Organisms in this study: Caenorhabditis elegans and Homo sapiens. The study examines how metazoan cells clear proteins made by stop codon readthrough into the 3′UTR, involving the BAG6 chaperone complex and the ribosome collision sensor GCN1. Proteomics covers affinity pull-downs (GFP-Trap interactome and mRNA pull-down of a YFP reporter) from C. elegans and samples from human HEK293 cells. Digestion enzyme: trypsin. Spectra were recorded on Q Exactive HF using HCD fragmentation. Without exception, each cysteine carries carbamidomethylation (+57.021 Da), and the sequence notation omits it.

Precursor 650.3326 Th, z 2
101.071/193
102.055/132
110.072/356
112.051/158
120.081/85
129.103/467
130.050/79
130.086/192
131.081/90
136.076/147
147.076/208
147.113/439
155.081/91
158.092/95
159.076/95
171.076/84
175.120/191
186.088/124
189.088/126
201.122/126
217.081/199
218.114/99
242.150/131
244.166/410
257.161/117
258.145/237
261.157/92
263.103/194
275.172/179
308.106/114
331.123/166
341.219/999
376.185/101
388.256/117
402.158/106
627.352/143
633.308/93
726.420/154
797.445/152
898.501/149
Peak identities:
y1 +K 147.11
y2 +P 244.17
y3 +P 341.22
y6 +ASQ 627.35
y7 +V 726.42
y8 +A 797.45
y9 +T 898.50
b2 +TD 217.08
b3 +N 331.12
b4 +A 402.16
y1-H2O 129.10
y1-NH3 130.09
a2 189.09
int. AS-CO 131.08
int. NA-CO 158.09
int. AS 159.08
int. NA 186.09
int. AVA 242.15
int. VAS 258.15
immonium Q 101.07
Shortlist:
* TDNATAVASQPPK	99%
Molecular formula: C54H90N16O21
Precursor error: +3.1 ppm
Backbone bonds with an ion: 9 of 12
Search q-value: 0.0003
Protein: rRNA-processing protein FYV7 (CELE_F10E9.11, Q95QL6)
Protein positions: 7-19
Organism: Caenorhabditis elegans
Neutral mass: 1298.651 Da
Residues whose order the peaks leave open: T1-D2, A8-Q10